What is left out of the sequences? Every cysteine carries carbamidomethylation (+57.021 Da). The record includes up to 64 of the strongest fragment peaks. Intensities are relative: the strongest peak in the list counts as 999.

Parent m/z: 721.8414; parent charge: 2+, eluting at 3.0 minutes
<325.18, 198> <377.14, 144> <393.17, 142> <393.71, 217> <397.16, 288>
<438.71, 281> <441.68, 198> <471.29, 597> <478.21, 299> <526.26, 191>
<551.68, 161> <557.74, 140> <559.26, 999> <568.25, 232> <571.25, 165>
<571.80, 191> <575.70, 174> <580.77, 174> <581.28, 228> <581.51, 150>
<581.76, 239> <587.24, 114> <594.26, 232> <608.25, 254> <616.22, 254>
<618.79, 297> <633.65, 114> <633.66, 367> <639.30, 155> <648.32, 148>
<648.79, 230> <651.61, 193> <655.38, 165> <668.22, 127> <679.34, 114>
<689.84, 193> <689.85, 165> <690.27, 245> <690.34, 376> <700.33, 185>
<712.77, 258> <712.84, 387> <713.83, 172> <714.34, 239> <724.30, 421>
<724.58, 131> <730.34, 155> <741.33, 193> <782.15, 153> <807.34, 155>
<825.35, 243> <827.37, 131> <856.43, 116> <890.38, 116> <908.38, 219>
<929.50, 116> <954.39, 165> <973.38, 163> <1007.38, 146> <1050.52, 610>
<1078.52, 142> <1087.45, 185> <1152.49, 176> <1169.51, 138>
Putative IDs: {"TYQGHHTM(ox)PVQK": 0.99}
Modified residues: oxidation on M8
Chemical formula: C62H95N19O19S
Calculated mass: 1441.6772 Da
Precursor mass error: -6.2 ppm
Explained intensity: 33%
Bond coverage: 6 of 11
What each peak is:
559.26: a5
1050.52: y9
471.29: y4
724.30: b6
712.84: precursor-18(2+)
825.35: b7
648.79: b11(2+)
581.28: y10-17(2+)
689.84: precursor-64(2+)
580.77: y10-18(2+)
954.39: b8-18
807.34: b7-18
393.17: b3
856.43: y7
587.24: b5

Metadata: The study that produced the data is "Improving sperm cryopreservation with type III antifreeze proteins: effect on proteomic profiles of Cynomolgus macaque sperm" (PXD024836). Conditions of this sample: organism: Macaca fascicularis; material: sperm. Enzyme: trypsin. Acquisition instrument: timsTOF Pro.